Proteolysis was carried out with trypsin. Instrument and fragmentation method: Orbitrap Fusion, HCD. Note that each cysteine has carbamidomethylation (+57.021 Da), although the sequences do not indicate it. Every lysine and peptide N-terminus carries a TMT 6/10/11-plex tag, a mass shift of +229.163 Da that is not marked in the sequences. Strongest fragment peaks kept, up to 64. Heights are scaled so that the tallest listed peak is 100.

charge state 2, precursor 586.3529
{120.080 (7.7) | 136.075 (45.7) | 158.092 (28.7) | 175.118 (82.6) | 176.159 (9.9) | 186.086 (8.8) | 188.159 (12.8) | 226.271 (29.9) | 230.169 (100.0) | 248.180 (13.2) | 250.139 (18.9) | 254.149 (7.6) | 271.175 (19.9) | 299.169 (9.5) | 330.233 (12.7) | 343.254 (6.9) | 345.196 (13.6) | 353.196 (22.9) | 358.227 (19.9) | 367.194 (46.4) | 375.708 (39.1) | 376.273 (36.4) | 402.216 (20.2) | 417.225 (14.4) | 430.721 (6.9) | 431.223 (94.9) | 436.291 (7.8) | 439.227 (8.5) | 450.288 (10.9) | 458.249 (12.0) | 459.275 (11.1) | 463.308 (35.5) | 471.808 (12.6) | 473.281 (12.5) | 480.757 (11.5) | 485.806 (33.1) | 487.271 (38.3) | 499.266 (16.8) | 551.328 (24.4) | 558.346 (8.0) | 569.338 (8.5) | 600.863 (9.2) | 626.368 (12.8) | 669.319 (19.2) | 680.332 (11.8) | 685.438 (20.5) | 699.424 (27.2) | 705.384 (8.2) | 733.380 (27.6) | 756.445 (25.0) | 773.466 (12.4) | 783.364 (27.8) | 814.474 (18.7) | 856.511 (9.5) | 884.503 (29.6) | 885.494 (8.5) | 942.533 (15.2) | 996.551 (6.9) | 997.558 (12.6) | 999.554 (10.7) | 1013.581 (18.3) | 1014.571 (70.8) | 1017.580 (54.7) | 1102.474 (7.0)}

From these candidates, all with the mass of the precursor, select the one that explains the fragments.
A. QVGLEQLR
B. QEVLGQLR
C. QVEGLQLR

The answer is B.

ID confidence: almost certain, 99%
Explained peaks:
158.092,y(1)-NH3
175.118,y(1)
230.169,whole tag
271.175,y(2)-NH3
299.169,int(LGQ)
330.233,a(1)
358.227,b(1)
459.275,a(2)
473.281,y(4)
487.271,b(2)
558.346,a(3)
569.338,y(5)-NH3
685.438,y(6)
699.424,b(4)
756.445,b(5)
814.474,y(7)
856.511,a(6)
884.503,b(6)